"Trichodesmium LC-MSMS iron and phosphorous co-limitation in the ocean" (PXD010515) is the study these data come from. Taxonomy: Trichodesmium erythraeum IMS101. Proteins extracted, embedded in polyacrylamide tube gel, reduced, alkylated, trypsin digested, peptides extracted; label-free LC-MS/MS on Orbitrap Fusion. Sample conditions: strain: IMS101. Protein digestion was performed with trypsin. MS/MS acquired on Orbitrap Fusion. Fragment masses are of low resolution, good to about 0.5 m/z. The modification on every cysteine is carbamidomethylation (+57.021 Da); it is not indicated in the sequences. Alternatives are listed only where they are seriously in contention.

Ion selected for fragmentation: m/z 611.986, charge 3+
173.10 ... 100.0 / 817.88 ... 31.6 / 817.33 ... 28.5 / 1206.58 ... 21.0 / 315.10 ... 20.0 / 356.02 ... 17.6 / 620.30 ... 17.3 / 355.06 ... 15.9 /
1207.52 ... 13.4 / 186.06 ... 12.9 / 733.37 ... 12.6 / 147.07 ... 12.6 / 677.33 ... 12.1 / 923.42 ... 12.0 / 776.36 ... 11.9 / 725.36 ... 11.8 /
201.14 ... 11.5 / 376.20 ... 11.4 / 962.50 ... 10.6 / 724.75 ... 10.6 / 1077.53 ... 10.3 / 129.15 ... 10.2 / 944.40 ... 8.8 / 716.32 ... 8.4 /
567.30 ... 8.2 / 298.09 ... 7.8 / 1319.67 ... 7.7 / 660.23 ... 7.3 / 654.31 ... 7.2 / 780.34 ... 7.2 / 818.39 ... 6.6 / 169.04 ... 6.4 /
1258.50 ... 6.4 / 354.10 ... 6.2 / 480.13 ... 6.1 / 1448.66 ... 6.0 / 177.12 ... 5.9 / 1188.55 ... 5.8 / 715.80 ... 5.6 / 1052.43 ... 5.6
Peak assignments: {"129.15": "y1-H2O or y2-H2O++", "147.07": "y1", "173.10": "a2", "201.14": "b2", "376.20": "y3", "620.30": "y5", "660.23": "y11++", "715.80": "y12-H2O++", "725.36": "y12++", "733.37": "y6", "817.88": "y14++", "962.50": "y8", "1077.53": "y9", "1188.55": "y10-H2O", "1206.58": "y10", "1207.52": "y10 isotope", "1319.67": "y11", "1448.66": "y12"}
Putative IDs:
1. SIGQEIEDTKIEDTKK (very high)
PTMs: none; Monoisotopic mass: 1832.9367 Da; Share of listed intensity explained: 57%; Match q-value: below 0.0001; Species: Trichodesmium erythraeum; Measured neutral mass: 1832.936 Da; Order not shown by the fragments: S1-I2, G3-Q4, T9-K10, E12-D13, T14-K15